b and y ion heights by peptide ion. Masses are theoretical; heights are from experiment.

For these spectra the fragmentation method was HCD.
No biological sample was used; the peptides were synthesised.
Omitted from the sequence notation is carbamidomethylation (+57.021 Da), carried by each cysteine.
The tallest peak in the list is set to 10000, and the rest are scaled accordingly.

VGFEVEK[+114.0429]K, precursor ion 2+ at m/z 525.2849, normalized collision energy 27
147.113(2800) (y1)
157.097(2700) (b2)
304.166(2400) (b3)
373.706(300) (y5(2+))
389.251(3701) (y2)
433.208(3101) (b4)
447.240(7598) (y6(2+))
475.751(2300) (y7(2+))
518.293(5801) (y3)
532.277(600) (b5)
617.362(10000) (y4)
661.319(300) (b6)
746.404(8501) (y5)
893.473(5698) (y6)
903.457(500) (b7)
950.494(8501) (y7)

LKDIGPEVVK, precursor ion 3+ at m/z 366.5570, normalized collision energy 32
147.113(10000) (y1)
179.110(300) (b3(2+))
242.186(2000) (b2)
246.181(7100) (y2)
286.176(4600) (y5(2+))
314.687(300) (y6(2+))
345.250(3999) (y3)
357.213(4900) (b3)
470.297(500) (b4)
474.292(5098) (y4)
492.790(300) (y9(2+))
527.319(2500) (b5)
571.345(3101) (y5)
628.366(2500) (y6)
741.451(800) (y7)
753.414(400) (b7)
856.477(900) (y8)

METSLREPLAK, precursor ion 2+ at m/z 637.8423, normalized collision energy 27
147.113(10000) (y1)
218.150(9102) (y2)
261.090(6099) (b2)
331.234(500) (y3)
362.138(1000) (b3)
428.287(7500) (y4)
457.277(600) (y8(2+))
472.729(2200) (b8(2+))
507.801(6602) (y9(2+))
529.271(1000) (b9(2+))
564.790(900) (b10(2+))
572.322(2800) (y10(2+))
713.430(1700) (y6)
826.515(900) (y7)
847.398(8398) (b7)
913.547(2500) (y8)
1014.594(7998) (y9)
1057.535(8501) (b9)
1128.572(9800) (b10)
1143.637(1801) (y10)

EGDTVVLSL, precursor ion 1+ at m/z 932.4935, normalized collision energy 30
187.071(370) (b2)
219.134(1852) (y2)
302.098(3086) (b3)
403.146(3828) (b4)
502.214(10000) (b5)
601.283(5186) (b6)
714.367(1235) (b7)

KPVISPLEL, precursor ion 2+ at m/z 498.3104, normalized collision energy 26
132.102(4800) (y1)
226.155(200) (b2)
261.145(1300) (y2)
311.700(1400) (b6(2+))
325.223(400) (b3)
368.242(500) (b7(2+))
432.763(1400) (b8(2+))
438.307(2000) (b4)
471.281(600) (y4)
525.340(2600) (b5)
558.313(700) (y5)
622.392(800) (b6)
735.476(10000) (b7)
864.519(9102) (b8)

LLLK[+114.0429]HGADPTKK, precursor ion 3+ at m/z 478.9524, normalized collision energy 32
147.113(1600) (y1)
227.175(3401) (b2)
237.158(400) (y4(2+))
275.208(1500) (y2)
358.701(100) (y7(2+))
376.255(500) (y3)
427.230(1500) (y8(2+))
473.308(10000) (y4)
481.775(500) (b8(2+))
548.299(3101) (y9(2+))
588.335(900) (y5)
604.841(8301) (y10(2+))
659.372(700) (y6)
661.383(5898) (y11(2+))
716.394(3101) (y7)
853.453(4900) (y8)
962.542(400) (b8)
1095.591(400) (y9)

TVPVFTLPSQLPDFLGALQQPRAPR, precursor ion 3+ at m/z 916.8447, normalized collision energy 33
175.119(519) (y1)
201.123(649) (b2)
272.172(390) (y2)
298.176(390) (b3)
343.209(260) (y3)
596.363(260) (y5)
677.391(3506) (y12(2+))
783.431(1559) (y14(2+))
839.973(390) (y15(2+))
904.002(260) (y16(2+))
947.518(519) (y17(2+))
996.045(10000) (y18(2+))
1052.587(909) (y19(2+))
1103.111(1039) (y20(2+))
1226.179(130) (y22(2+))
1274.705(519) (y23(2+))
1353.775(519) (y12)
1565.855(260) (y14)

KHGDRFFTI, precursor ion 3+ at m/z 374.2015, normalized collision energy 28
132.102(9767) (y1)
233.150(2325) (y2)
266.161(1396) (b2)
297.659(814) (b5(2+))
342.197(233) (y5(2+))
371.193(1745) (b6(2+))
399.711(349) (y6(2+))
438.210(233) (b4)
444.727(10000) (b7(2+))
495.251(9654) (b8(2+))
496.751(233) (y8(2+))
741.379(233) (b6)
888.448(581) (b7)

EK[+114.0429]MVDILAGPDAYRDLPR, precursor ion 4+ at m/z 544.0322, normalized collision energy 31
175.119(300) (y1)
272.172(100) (y2)
368.193(400) (y9(3+))
372.188(200) (b2)
385.256(900) (y3)
387.200(200) (y10(3+))
445.746(900) (y7(2+))
503.259(400) (y8(2+))
551.786(1700) (y9(2+))
580.296(4900) (y10(2+))
615.815(10000) (y11(2+))
672.357(2100) (y12(2+))
717.324(1000) (b5)
728.899(200) (y13(2+))
786.412(200) (y14(2+))
830.408(2000) (b6)
943.492(200) (b7)

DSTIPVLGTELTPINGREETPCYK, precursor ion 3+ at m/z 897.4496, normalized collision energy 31
147.113(1305) (y1)
203.066(435) (b2)
304.114(3044) (b3)
310.176(870) (y2)
399.179(3479) (y6(2+))
417.198(724) (b4)
470.207(290) (y3)
567.260(5220) (y4)
570.261(290) (y9(2+))
668.307(1305) (y5)
732.351(2610) (y12(2+))
782.875(1740) (y13(2+))
797.350(435) (y6)
839.417(1014) (y14(2+))
882.978(290) (b17(2+))
903.938(1014) (y15(2+))
947.499(290) (b18(2+))
954.462(1160) (y16(2+))
982.973(4783) (y17(2+))
1039.515(5073) (y18(2+))
1089.049(1160) (y19(2+))
1137.575(10000) (y20(2+))
1139.515(724) (y9)
1253.558(724) (y10)
1463.695(5508) (y12)
1564.742(1594) (y13)
1677.827(580) (y14)
1806.869(435) (y15)
1964.938(435) (y17)

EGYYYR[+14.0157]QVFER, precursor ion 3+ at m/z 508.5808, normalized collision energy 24
175.119(200) (y1)
187.071(200) (b2)
226.119(100) (y3(2+))
304.162(200) (y2)
424.741(2700) (y6(2+))
451.230(2600) (y3)
506.272(10000) (y7(2+))
550.298(600) (y4)
587.804(6499) (y8(2+))
669.336(1700) (y9(2+))
678.357(500) (y5)
697.846(900) (y10(2+))

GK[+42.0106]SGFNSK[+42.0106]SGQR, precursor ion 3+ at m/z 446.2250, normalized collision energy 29
175.119(900) (y1)
224.119(300) (y4(2+))
303.178(300) (y2)
309.172(400) (y5(2+))
315.166(600) (b3)
352.688(400) (y6(2+))
360.199(2600) (y3)
372.188(300) (b4)
445.722(300) (b8(2+))
447.231(10000) (y4)
519.256(500) (b5)
617.337(1400) (y5)
633.299(600) (b6)
704.369(700) (y6)
720.331(1500) (b7)
818.411(100) (y7)

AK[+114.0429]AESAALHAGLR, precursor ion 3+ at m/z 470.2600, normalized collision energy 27
175.119(900) (y1)
277.164(1801) (y5(2+))
314.182(1000) (b2)
333.706(500) (y6(2+))
336.669(200) (b6(2+))
345.224(700) (y3)
369.224(300) (y7(2+))
372.188(300) (b7(2+))
385.219(500) (b3)
404.743(500) (y8(2+))
416.262(2300) (y4)
448.259(1600) (y9(2+))
497.259(700) (b9(2+))
512.780(2000) (y10(2+))
532.778(400) (b10(2+))
548.299(10000) (y11(2+))
553.320(2600) (y5)
666.405(800) (y6)
669.368(900) (y12(2+))
672.331(400) (b6)
737.442(800) (y7)
743.368(700) (b7)
856.452(700) (b8)
895.511(800) (y9)

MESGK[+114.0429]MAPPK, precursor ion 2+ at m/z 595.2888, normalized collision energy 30
147.113(400) (y1)
244.166(2200) (y2)
261.090(3401) (b2)
341.218(10000) (y3)
348.122(600) (b3)
393.221(200) (y6(2+))
412.255(1400) (y4)
421.731(200) (y7(2+))
465.247(1300) (y8(2+))
529.769(400) (y9(2+))
543.296(1100) (y5)
647.282(500) (b5)
778.322(300) (b6)
842.455(1500) (y7)
849.359(1899) (b7)
929.487(6899) (y8)
946.412(400) (b8)
1058.530(1700) (y9)